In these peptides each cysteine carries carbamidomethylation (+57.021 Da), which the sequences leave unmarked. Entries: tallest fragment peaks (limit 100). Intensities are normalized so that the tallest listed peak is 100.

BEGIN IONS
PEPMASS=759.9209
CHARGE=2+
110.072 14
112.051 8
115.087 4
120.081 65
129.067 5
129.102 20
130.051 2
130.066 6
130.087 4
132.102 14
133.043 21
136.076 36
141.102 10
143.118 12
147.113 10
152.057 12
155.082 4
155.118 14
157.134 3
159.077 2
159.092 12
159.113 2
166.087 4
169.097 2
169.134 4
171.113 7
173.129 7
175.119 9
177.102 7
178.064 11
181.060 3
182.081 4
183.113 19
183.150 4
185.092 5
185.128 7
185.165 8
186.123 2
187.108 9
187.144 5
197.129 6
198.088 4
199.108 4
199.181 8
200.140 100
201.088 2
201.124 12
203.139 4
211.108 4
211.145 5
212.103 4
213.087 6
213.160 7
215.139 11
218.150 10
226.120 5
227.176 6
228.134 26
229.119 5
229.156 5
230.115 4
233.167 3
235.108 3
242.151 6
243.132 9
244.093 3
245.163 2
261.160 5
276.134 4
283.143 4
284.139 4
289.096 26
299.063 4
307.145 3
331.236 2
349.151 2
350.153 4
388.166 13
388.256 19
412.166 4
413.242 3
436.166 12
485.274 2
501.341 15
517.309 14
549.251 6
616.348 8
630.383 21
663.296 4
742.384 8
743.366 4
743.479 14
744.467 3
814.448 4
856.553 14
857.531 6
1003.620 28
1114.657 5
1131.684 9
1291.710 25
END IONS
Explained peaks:
147.113  y1
218.150  y2
331.236  y3
388.256  y4
501.341  y5
630.383  y6
856.553  y8
1003.620  y9
1131.684  y10
1291.710  y11
228.134  b2
388.166  b3
663.296  b5
129.102  y1-H2O
130.087  y1-NH3
201.124  y2-NH3
1114.657  y10-NH3
211.108  b2-NH3
200.140  a2
143.118  int. IG-CO
157.134  int. LA-CO
171.113  int. IG
185.128  int. LA
199.181  int. LI-CO
215.139  int. IE-CO
227.176  int. LI
233.167  int. FL-CO
242.151  int. GLA
243.132  int. IE
261.160  int. FL
276.134  int. QF
289.096  int. CQ
413.242  int. IEIG
436.166  int. CQF
549.251  int. ICQF
120.081  imm. F
133.043  imm. C(cam)
Best candidate: NICQFLIEIGLAK [confident, 99%]
Mods: only the fixed ones
Chemical formula: C69H115N17O19S
Calculated mass: 1517.8276 Da
Precursor mass error: -0.2 ppm
Share of listed intensity explained: 58%
Bonds covered: 10 of 12
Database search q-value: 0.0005
Protein match: Eukaryotic translation initiation factor 1 (Eif1, P48024)
Position in protein: 92-104
Observed mass: 1517.827 Da
Residues whose order the peaks leave open: N1-I2

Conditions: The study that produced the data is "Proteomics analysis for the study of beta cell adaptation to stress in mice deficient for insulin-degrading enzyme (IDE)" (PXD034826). The specimen is from Mus musculus. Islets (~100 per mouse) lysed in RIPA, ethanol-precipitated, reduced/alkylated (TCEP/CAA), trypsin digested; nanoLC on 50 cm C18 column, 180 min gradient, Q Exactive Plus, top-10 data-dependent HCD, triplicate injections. Conditions of this sample: strain: NOD; material: pancreatic islets. Enzyme used for proteolysis: trypsin. Fragments with a clear isotope pattern were recalculated as singly charged ions.